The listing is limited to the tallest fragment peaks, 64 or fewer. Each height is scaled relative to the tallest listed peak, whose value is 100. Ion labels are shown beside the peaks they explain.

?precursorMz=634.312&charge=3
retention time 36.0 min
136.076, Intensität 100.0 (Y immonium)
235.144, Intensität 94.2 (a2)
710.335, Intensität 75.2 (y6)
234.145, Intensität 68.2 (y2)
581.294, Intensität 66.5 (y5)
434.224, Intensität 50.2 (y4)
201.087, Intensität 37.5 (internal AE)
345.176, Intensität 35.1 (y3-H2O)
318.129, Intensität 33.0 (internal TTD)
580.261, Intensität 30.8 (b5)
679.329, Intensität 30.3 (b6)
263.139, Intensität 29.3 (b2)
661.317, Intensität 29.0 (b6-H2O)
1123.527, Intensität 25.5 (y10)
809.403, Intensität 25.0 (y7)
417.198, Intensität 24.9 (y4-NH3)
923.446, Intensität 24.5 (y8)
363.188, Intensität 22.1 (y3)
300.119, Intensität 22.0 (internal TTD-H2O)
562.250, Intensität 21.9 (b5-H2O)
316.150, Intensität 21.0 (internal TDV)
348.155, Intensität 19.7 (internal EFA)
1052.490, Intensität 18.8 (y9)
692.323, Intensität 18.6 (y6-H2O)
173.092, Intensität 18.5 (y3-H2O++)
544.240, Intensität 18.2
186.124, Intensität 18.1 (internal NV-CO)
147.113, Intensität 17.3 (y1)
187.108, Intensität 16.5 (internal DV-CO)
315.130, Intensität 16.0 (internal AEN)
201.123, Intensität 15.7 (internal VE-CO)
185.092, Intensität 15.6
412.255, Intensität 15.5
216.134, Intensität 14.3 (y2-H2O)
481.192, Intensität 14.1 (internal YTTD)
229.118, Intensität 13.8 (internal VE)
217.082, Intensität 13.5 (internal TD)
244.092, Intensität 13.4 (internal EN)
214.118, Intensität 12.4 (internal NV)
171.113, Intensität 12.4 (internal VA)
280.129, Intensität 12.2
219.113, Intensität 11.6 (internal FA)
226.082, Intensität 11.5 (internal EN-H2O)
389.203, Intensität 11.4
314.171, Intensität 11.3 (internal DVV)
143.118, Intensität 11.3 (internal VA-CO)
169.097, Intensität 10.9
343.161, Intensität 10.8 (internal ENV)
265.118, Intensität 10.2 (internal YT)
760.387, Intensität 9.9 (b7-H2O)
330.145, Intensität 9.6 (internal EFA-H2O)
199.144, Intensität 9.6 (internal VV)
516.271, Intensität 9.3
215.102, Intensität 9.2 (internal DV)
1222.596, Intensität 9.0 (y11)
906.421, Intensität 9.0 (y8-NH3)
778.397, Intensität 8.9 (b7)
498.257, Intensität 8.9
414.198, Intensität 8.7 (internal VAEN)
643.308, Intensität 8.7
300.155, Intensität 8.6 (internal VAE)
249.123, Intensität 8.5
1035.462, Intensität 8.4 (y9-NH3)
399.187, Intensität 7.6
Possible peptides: {"VYTTDVVAENVEFAESK": "99%"}
Formula: C84H129N19O31; Explained intensity: 91%; Cleavages seen: 13 of 16; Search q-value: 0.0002; Organism: Roseburia intestinalis

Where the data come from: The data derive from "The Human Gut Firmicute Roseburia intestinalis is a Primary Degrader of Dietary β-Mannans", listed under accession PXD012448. Organism(s): Roseburia intestinalis L1-82. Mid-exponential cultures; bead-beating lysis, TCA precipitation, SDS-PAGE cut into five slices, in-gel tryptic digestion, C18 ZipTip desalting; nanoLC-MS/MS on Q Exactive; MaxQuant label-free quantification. Enzyme: trypsin. These are HCD spectra acquired on Q Exactive.